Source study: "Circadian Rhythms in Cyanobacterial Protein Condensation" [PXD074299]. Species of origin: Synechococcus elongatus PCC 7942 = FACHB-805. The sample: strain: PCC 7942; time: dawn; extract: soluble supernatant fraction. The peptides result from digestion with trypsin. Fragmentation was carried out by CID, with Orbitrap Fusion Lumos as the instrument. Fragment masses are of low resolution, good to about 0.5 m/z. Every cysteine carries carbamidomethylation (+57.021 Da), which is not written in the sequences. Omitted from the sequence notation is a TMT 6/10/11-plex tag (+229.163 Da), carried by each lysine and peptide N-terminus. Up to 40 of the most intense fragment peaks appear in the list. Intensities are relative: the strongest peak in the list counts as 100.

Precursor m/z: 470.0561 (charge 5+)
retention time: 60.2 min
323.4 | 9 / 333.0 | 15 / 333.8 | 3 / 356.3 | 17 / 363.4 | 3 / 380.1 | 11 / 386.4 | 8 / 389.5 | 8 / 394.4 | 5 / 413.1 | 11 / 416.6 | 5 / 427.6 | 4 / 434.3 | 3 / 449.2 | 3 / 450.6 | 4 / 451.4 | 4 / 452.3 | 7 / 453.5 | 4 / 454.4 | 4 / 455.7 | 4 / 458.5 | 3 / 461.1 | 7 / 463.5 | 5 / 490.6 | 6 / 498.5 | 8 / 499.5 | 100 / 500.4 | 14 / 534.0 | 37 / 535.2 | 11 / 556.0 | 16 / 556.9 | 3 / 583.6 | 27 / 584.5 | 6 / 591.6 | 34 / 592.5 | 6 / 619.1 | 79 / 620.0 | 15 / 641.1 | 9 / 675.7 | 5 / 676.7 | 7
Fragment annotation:
ion	m/z
y_9^2	499.5
b_10^2	619.1
b_8^2	534.0
y_11^2	591.6
b_9^2	583.6
y_10^2	556.0
y_3	333.0
b_10^3	413.1
y_12^2	641.1
b_7^2	498.5
a_2	452.3
y_4	434.3
Best hit: HLASHGYAVALPEHVTTSAR
Certainty: 99%
Could also be: none
Modified residues: only the fixed ones
Calculated monoisotopic mass: 2345.2443 Da
Mass error: -0.1 ppm
Intensity explained: 65%
Bonds covered: 7 of 19
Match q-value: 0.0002
Source protein: DUF1400 domain-containing protein (Synpcc7942_0391, Q31R96)
Position in protein: 258-277
Organism: Synechococcus elongatus
Order not shown by the fragments: H1-Y7, P12-T16, S18-R20